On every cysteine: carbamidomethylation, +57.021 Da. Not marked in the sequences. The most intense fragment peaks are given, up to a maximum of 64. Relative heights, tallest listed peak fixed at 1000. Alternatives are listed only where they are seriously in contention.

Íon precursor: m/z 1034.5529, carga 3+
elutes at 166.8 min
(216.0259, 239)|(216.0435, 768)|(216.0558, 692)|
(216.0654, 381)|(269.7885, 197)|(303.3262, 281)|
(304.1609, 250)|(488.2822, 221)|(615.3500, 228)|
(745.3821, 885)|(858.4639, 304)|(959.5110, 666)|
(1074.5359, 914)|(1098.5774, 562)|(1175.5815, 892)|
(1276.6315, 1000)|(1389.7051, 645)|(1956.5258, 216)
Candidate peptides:
1. GIANTTLQADIPVTFGLLTTDTIEQAIER - 90%
Mods: none
Precursor error: +2.5 ppm
Explained intensity: 70%
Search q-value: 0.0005
Precursor neutral mass: 3100.637 Da
Assignments:
304.16	y2
488.28	y4
615.35	internal PVTFGL
745.38	y6
858.46	y7
959.51	y8
1074.54	y9
1098.58	b11
1175.58	y10
1276.63	y11
1389.71	y12

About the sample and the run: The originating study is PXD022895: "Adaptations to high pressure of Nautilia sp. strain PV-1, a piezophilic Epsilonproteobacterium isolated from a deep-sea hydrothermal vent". The sample was sourced from Nautilia sp. PV-1. Sample details: strain: PV-1; material: cells; genome: NZ_CP026530. Protease used: trypsin. Spectra were acquired on Q Exactive HF.